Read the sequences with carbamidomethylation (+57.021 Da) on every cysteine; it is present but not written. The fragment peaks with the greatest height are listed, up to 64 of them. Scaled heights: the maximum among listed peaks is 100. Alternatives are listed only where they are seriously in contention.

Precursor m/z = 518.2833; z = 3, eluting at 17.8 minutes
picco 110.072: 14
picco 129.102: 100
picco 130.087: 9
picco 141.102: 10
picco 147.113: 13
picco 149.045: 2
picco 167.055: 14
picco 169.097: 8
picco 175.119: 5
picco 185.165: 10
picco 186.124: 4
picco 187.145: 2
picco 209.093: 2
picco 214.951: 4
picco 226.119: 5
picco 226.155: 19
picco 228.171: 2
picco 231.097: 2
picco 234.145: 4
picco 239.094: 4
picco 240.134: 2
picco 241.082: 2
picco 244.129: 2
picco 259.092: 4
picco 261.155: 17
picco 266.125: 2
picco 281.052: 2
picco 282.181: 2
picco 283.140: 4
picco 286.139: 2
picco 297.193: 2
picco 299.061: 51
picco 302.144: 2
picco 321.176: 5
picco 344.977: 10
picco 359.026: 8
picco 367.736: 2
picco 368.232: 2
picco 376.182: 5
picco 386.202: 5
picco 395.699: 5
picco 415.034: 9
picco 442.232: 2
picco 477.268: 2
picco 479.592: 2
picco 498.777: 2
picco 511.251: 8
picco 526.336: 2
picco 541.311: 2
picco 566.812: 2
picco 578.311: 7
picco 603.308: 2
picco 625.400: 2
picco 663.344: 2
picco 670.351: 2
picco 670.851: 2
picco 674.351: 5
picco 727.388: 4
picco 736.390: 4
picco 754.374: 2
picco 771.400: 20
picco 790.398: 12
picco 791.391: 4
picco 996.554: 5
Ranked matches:
1) VKEEAPKPANIDNK, probability 0.99
Chemical formula: C67H113N19O23
Monoisotopic mass: 1551.8257 Da
Precursor mass error: +1.5 ppm
Intensity explained: 44%
Bonds covered: 9 of 13
Protein match: Uncharacterized protein (DPMN_015265, A0A9D4NB96)
Protein positions: 126-139
Observed mass: 1551.828 Da
Residues the ladder does not order: E3-A5, P6-K7, N10-I11
Fragment assignments: y1-H2O (129.102); y1-NH3 (130.087); y1 (147.113); b2 (228.171); y2-NH3 (244.129); y2 (261.155); int. PAN (283.140); int. APK (297.193); y3 (376.182); y7 2+ (386.202); y9 2+ (498.777); int. PANID (511.251); y5 (603.308); y12 2+ (663.344); y6 (674.351); y13 2+ (727.388); y7-NH3 (754.374); y7 (771.400); y9 (996.554)

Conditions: The specimen is from Dreissena polymorpha. Enzymatic digestion was performed using trypsin. Data were collected on Q Exactive.